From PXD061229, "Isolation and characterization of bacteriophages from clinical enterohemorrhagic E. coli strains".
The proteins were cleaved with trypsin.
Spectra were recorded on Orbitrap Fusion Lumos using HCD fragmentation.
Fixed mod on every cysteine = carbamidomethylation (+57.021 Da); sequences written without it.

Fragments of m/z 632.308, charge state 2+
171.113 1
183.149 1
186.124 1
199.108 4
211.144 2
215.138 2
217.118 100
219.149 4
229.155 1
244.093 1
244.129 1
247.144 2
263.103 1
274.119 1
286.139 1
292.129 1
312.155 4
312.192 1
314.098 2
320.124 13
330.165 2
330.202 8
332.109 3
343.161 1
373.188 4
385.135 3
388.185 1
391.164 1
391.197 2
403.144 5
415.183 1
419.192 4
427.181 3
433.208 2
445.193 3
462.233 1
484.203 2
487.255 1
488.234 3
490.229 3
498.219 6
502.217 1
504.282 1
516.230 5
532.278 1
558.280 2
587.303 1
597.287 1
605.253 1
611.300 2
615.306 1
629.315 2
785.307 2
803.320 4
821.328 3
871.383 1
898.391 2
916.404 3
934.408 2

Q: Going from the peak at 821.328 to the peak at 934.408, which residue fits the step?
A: Spacing 113.080 -> leucine or isoleucine (L/I), residue mass 113.084.

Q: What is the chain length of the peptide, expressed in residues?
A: 12 residues in total.

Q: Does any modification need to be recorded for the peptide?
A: Modifications to report: none.

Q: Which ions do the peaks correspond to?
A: 217.118 y2, 330.202 y3, 320.124 b3, 419.192 b4, 490.229 b5, 605.253 b6, 821.328 b8, 934.408 b9, 199.108 y2-H2O, 312.192 y3-H2O, 803.320 b8-H2O, 916.404 b9-H2O, 292.129 a3, 391.197 a4, 462.233 a5, 171.113 internal-VA, 183.149 internal-LP-CO, 211.144 internal-LP, 215.138 internal-TI, 219.149 internal-FV-CO, 247.144 internal-FV, 263.103 internal-DF, 286.139 internal-VAD, 312.155 internal-DTI-H2O, 314.098 internal-DDT-H2O, 330.165 internal-DTI, 332.109 internal-DDT, 403.144 internal-ADDT, 433.208 internal-DFVA, 445.193 internal-DDTI

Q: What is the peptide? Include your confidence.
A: GDFVADDTILPT
Certainty: high, 99%

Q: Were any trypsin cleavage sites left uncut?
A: No missed sites.

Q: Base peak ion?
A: The annotation at m/z 217.118 is y2, which stands for the last 2 residues (PT), charge 1+.

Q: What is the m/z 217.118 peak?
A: The signal at m/z 217.118 is annotated y2: the last 2 residues (PT), charge 1+.

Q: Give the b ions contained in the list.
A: b3, b4, b5, b6, b8 and b9.